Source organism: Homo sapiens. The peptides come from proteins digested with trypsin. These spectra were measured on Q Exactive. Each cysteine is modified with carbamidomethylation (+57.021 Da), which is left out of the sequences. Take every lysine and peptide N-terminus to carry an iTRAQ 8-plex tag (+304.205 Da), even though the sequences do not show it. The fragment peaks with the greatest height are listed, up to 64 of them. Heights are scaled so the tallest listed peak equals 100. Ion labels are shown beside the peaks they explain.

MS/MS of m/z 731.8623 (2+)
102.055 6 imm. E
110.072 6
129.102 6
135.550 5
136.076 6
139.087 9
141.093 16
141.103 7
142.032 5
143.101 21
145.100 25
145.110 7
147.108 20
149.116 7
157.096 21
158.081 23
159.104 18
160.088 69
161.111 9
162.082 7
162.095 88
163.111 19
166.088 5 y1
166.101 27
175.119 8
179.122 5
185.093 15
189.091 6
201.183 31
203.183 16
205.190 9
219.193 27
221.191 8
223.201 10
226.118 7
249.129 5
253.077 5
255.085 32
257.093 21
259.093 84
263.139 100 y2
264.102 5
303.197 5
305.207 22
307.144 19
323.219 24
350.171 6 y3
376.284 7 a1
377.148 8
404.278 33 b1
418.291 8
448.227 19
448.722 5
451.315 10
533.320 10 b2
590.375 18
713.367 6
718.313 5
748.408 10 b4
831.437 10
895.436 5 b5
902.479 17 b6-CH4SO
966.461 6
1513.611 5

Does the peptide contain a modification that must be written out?
Yes. Modification list: oxidation on M5.

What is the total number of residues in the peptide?
A total of 10 residues.

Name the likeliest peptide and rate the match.
VETNM(ox)AFSPF
Posterior probability: 99%

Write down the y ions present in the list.
y1, y2 and y3.

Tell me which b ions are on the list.
b1, b2, b4 and b5.